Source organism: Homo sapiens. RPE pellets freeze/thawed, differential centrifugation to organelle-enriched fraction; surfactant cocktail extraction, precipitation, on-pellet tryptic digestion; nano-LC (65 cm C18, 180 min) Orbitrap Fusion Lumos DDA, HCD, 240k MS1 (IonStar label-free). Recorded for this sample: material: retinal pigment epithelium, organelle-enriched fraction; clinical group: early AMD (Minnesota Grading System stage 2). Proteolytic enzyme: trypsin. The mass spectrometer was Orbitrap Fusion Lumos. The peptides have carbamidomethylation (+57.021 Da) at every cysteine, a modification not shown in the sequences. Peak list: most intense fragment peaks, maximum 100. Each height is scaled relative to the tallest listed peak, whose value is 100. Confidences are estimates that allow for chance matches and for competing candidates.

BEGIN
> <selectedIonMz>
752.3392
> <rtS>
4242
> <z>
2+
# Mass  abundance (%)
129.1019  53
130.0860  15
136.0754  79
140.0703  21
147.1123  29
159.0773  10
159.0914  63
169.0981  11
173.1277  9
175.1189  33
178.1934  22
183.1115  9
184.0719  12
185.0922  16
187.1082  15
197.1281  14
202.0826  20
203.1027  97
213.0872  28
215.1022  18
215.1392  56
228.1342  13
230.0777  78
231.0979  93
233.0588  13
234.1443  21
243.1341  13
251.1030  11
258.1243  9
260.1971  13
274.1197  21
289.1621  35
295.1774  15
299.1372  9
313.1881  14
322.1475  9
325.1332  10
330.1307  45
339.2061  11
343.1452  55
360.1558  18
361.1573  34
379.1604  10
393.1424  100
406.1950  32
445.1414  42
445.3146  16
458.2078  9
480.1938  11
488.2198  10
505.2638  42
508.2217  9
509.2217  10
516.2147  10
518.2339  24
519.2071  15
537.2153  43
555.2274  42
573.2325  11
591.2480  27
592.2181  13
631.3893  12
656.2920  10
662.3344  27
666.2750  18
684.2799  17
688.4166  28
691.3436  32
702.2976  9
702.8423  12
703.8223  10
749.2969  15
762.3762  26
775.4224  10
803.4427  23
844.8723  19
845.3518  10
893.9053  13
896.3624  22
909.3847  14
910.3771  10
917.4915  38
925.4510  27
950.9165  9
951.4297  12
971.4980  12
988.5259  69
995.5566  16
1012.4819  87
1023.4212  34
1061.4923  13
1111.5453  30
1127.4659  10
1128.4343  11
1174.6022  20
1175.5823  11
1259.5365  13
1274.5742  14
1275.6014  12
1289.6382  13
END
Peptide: NDYVSYAWVGDSK (0.99)
Modifications: none; Backbone bonds with an ion: 10 of 12; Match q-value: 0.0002; Observed mass: 1502.664 Da; Specificity: one end was not made by the enzyme
What each peak is:
- 147.11: y1
- 234.14: y2
- 406.20: y4
- 505.26: y5
- 691.34: y6
- 762.38: y7
- 925.45: y8
- 1012.48: y9
- 1111.55: y10
- 230.08: b2
- 393.14: b3
- 129.10: y1-H2O
- 130.09: y1-NH3
- 202.08: a2
- 458.21: internal WVGD
- 508.22: internal SYAW
- 136.08: immonium Y
- 159.09: immonium W